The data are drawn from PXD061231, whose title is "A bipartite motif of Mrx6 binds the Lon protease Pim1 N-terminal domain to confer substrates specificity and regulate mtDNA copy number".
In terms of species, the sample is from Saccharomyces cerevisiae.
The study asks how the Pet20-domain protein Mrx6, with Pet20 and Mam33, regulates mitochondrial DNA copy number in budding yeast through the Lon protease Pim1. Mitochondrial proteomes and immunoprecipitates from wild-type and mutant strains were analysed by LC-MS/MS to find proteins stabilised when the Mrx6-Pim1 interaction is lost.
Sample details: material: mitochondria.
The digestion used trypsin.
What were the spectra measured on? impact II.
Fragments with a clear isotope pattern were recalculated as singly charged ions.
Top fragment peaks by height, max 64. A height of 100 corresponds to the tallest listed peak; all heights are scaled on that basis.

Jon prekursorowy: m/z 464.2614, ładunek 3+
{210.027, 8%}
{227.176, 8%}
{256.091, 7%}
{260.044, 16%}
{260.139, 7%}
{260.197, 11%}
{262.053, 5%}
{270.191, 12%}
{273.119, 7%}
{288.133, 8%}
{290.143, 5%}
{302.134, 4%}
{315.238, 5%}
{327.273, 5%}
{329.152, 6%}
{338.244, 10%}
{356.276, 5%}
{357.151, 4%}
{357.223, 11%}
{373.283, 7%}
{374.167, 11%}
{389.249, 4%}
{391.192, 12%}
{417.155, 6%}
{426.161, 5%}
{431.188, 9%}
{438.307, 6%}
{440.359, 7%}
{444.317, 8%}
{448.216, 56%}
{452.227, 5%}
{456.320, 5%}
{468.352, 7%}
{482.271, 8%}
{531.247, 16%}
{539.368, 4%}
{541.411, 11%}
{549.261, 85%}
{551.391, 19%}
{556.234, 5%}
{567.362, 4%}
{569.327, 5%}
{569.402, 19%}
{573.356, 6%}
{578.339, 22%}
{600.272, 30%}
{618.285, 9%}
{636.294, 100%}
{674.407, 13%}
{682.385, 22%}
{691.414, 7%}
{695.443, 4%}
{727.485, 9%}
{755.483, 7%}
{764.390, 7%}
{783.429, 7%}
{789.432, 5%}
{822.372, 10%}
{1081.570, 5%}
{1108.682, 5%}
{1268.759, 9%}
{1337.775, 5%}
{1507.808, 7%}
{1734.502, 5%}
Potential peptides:
  KILITWSTGTDR [firm]
Mods: none | Calculated mass: 1389.7616 Da | Explained intensity: 56% | Organism: Saccharomyces cerevisiae | Observed mass: 1389.762 Da | Order not shown by the fragments: K1-I4, D11-R12
Peak identities: int. IL at 227.18; int. TW-CO at 260.14; y_2-NH3+ at 273.12; int. TW at 288.13; y_2+ at 290.14; a_3+ at 327.27; b_3-NH3+ at 338.24; y_3-NH3+ at 374.17; y_3+ at 391.19; y_4-NH3+ at 431.19; a_4+ at 440.36; y_4+ at 448.22; b_4+ at 468.35; y_5-H2O+ at 531.25; y_5+ at 549.26; b_5-H2O+ at 551.39; b_5+ at 569.40; y_6-H2O+ at 618.29; y_6+ at 636.29; a_6+ at 727.49; b_6+ at 755.48; y_7+ at 822.37